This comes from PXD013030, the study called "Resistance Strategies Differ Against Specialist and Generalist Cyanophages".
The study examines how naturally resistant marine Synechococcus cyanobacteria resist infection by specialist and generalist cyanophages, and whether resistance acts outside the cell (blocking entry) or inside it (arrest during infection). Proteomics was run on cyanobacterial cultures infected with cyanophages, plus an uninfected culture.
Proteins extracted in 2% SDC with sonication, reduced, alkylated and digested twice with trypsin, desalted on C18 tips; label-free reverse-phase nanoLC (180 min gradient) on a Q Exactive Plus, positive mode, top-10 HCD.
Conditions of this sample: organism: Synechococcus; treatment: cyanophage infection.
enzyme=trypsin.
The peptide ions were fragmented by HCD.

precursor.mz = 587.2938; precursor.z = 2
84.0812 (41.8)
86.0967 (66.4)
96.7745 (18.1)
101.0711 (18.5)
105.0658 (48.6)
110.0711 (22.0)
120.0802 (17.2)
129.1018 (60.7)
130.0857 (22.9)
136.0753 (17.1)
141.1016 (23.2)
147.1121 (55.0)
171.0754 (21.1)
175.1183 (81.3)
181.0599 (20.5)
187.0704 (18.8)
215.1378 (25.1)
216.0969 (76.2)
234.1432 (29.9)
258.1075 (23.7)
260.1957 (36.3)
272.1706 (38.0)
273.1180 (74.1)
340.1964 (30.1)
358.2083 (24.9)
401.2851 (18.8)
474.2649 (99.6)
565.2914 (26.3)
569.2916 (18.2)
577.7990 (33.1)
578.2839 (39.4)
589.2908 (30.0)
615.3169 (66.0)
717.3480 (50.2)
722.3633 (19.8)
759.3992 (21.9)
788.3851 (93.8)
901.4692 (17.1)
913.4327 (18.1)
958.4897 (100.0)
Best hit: SQGLAQDPTTR, 0.99
Mods: none; Calculated monoisotopic mass: 1172.5786 Da; Precursor mass error: -4.7 ppm; Matched intensity: 48%; Bonds covered: 7 of 10; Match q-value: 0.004; Observed mass: 1172.573 Da; Order taken from the database: S1-Q2, P8-T10
Matched peaks: 958.49 -> y9, 474.26 -> y4, 788.39 -> y7, 175.12 -> y1, 216.10 -> b2, 273.12 -> b3, 86.10 -> immonium L/I, 717.35 -> y6, 578.28 -> precursor-H2O^2, 589.29 -> y5, 101.07 -> immonium Q, 901.47 -> y8